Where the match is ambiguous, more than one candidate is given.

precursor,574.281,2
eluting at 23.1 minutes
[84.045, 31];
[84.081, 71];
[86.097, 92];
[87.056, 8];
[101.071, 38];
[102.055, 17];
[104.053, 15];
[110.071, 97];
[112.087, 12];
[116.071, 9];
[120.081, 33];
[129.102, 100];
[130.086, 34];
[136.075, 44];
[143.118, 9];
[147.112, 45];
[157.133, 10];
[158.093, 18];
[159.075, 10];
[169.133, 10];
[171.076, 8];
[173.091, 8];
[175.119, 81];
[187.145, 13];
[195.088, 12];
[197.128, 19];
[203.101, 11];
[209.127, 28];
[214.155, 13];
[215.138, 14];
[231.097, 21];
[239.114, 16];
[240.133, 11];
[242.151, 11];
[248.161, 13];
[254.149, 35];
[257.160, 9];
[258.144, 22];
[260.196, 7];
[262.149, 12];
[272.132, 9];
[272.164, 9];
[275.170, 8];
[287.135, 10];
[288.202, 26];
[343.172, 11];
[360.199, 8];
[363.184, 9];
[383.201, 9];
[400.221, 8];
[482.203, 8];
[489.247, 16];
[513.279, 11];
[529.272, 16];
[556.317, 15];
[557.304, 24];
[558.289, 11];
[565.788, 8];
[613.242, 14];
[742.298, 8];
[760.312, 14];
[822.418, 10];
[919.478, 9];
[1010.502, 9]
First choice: HTDQMFLQK
Conf.: 99%
PTMs: none
Cleavages seen: 7 of 8
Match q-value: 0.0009
From protein: Protein phosphatase 1F (Ppm1f, Q9WVR7)
Residues whose order the peaks leave open: D3-Q4
Assigned peaks: 84.045 imm Q-NH3, 84.081 imm K-NH3, 86.097 imm L/I, 101.071 imm Q, 104.053 imm M, 110.071 imm H, 120.081 imm F, 129.102 y1-H2O, 130.086 y1-NH3, 147.112 y1, 239.114 b2, 257.160 y2-H2O, 258.144 y2-NH3, 275.170 y2, 482.203 b4, 613.242 b5, 742.298 b6-H2O, 760.312 b6, 1010.502 y8

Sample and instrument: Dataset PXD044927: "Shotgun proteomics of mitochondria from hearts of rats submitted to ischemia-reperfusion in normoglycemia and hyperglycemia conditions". Source organism: Rattus norvegicus. The sample: material: cardiac mitochondria; treatment: ex vivo ischemia-reperfusion; medium: hyperglycemic Krebs-Henseleit buffer. Proteins were cut into peptides with trypsin. Measurements were performed with Q Exactive HF as the instrument.